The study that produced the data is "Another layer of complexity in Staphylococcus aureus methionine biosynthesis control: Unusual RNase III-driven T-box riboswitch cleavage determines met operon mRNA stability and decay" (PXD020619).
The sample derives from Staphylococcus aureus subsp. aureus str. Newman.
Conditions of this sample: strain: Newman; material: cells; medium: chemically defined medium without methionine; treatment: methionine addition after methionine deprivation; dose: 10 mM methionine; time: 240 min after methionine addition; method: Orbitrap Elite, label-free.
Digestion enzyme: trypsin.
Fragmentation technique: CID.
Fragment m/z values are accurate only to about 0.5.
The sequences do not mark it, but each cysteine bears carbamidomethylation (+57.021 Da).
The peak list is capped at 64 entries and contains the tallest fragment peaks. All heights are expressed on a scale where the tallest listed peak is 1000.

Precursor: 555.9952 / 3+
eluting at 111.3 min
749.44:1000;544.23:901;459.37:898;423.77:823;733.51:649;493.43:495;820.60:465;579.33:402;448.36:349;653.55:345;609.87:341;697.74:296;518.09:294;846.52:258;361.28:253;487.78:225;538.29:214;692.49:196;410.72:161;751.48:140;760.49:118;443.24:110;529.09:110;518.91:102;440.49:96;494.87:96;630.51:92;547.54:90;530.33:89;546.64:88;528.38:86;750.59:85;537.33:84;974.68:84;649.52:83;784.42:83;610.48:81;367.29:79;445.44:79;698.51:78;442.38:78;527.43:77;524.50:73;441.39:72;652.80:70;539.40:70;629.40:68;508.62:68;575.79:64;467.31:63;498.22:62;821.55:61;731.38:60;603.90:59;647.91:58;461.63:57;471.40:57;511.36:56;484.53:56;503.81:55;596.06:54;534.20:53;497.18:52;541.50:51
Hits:
  HLIVVGGGLAGLMSTIK	0.99
Modifications: none | Error: -0.6 ppm | Share of listed intensity explained: 66% | Bond coverage: 9 of 16 | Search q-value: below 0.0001 | From protein: succinate dehydrogenase (sdhA, A0A0H3K851) | Protein's organism: Staphylococcus aureus
Labelled peaks: y3+ 361.28, b8++ 367.29, y8++ 410.72, b9++ 423.77, y4+ 448.36, b10++ 459.37, y9++ 467.31, b11++ 487.78, y11++ 524.50, b12++ 544.23, y5+ 579.33, b13++ 609.87, b14++ 653.55, y6+ 692.49, b8+ 733.51, y7+ 749.44, y7+ iso1 750.59, b16-H2O++ 751.48, b16++ 760.49, y8+ 820.60, y8+ iso1 821.55, b9+ 846.52, b11+ 974.68